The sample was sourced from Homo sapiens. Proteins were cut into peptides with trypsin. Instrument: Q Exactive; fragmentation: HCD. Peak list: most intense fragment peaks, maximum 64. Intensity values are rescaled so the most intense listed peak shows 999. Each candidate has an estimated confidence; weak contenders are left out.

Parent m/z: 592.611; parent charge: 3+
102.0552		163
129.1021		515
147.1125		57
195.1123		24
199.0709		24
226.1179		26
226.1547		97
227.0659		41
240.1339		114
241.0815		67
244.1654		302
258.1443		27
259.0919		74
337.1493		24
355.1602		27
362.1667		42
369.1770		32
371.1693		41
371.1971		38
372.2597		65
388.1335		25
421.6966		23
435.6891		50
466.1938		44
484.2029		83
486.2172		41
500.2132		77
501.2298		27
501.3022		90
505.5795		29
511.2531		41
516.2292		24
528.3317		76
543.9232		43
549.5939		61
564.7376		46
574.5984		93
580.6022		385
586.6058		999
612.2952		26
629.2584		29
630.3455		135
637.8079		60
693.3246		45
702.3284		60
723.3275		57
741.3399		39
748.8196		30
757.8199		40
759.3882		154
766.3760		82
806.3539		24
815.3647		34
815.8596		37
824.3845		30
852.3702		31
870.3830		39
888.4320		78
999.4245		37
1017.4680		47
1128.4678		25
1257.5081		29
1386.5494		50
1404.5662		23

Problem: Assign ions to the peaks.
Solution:
  147.1125 y1 +K
  244.1654 y2 +P
  372.2597 y3 +K
  501.3022 y4 +E
  630.3455 y5 +E
  759.3882 y6 +E
  888.4320 y7 +E
  1017.4680 y8 +E
  637.8079 y10++ +KE
  702.3284 y11++ +E
  766.3760 y12++ +K
  511.2531 y12+++
  549.5939 y13+++ +D
  1404.5662 b11
  815.3647 b13++ +KP
  129.1021 y1-H2O
  226.1547 y2-H2O
  693.3246 y11-H2O++
  227.0659 b2-H2O
  355.1602 b3-H2O
  484.2029 b4-H2O
  612.2952 b5-H2O
  741.3399 b6-H2O
  371.1693 b6-H2O++
  870.3830 b7-H2O
  999.4245 b8-H2O
  500.2132 b8-H2O++
  1128.4678 b9-H2O
  564.7376 b9-H2O++
  1257.5081 b10-H2O
  629.2584 b10-H2O++
  1386.5494 b11-H2O
  757.8199 b12-H2O++
  806.3539 b13-H2O++
  102.0552 a1
  586.6058 precursor-H2O+++
  240.1339 int. KE-H2O
  241.0815 int. EE-H2O
  258.1443 int. KE
  259.0919 int. EE
  388.1335 int. EEE
  516.2292 int. EKEE
  815.8596 b13++ 13C

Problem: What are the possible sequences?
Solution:
- EDKEKEEEEEEKPK (99%)